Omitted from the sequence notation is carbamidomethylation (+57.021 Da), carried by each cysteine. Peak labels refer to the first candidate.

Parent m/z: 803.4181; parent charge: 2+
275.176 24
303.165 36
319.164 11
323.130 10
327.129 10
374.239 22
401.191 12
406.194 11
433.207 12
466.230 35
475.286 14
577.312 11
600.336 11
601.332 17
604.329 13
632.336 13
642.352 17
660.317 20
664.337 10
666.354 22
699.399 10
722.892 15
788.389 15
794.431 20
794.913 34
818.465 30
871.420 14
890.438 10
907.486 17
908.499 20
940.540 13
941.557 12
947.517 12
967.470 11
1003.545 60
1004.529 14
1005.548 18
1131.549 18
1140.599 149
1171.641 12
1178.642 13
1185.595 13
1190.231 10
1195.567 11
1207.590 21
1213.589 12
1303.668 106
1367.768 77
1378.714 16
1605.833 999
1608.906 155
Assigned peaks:
- 275.176: a2
- 303.165: b2
- 374.239: y4
- 466.230: b3
- 475.286: y5
- 604.329: y6
- 660.317: b5
- 664.337: b11-18^2
- 699.399: y7-18
- 794.913: precursor-17^2
- 818.465: y8
- 871.420: b7-18
- 1003.545: y10
- 1131.549: b9
- 1140.599: y11
- 1303.668: y12
- 1605.833: precursor
Peptide call: (+26)-YLYHGQTLETLGGK
Posterior probability: 85%
Lower-ranked matches: something else - 15%
Mods: an acetaldehyde adduct on the N-terminus; Calculated monoisotopic mass: 1604.8199 Da; Explained intensity: 70%; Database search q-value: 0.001; Protein: Transforming growth factor-beta-induced protein ig-h3 (TGFBI, Q15582); Organism: Homo sapiens; Measured neutral mass: 1604.822 Da; Stretches of unproven order: Y1-L2, T7-L8, L11-K14

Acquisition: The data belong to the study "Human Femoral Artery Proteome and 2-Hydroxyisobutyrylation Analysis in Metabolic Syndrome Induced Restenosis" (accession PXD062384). Sample: Homo sapiens. The protease here was trypsin. For these measurements the instrument was timsTOF Pro. Fragments with a clear isotope pattern were recalculated as singly charged ions.